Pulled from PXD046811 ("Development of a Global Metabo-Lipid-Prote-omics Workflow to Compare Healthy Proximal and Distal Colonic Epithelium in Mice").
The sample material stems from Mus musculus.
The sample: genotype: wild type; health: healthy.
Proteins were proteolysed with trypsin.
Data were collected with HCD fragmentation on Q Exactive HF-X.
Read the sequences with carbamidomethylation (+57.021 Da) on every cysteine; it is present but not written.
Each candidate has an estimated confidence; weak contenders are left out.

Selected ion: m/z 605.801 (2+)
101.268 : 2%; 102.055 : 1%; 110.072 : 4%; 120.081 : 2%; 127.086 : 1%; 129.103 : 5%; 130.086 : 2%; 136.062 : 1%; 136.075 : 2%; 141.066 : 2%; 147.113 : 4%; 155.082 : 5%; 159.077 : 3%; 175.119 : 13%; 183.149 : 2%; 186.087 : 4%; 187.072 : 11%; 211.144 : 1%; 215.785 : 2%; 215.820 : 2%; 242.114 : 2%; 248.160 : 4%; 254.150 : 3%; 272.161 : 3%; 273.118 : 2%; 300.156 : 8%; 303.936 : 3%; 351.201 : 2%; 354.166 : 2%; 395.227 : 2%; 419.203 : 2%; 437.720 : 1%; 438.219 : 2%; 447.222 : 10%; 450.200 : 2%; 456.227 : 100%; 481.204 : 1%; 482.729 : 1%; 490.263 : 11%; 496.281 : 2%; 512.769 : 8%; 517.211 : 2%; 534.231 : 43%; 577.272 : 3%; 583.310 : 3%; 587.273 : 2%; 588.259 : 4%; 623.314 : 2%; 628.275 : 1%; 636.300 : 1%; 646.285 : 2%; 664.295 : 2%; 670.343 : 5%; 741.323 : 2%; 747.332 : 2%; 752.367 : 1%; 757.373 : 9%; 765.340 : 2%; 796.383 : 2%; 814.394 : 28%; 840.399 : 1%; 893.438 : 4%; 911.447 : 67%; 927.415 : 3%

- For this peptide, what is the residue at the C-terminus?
  K, that is, lysine.

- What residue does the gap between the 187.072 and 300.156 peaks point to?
  Peak-to-peak difference 113.084; matches leucine or isoleucine (L/I), residue mass 113.084.

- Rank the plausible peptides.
  ADLPGSSSTFTK - 0.99

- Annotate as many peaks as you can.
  {"y9 2+": 456.227, "y9": 911.447, "y8": 814.394, "b2": 187.072, "y9-H2O 2+": 447.222, "y7": 757.373, "y10 2+": 512.769, "b3": 300.156, "internal PG": 155.082, "y6": 670.343, "y1-H2O": 129.103, "y2": 248.160, "y1": 147.113, "y9-H2O": 893.438, "y5": 583.310, "a2": 159.077, "a3": 272.161, "internal PGS": 242.114, "y4": 496.281, "y3": 395.227, "y8-H2O": 796.383, "y1-NH3": 130.086, "F immonium": 120.081, "internal LP-CO": 183.149, "internal LP": 211.144, "internal PG-CO": 127.086}

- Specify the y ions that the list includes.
  y1, y2, y3, y4, y5, y6, y7, y8, y9 and y10.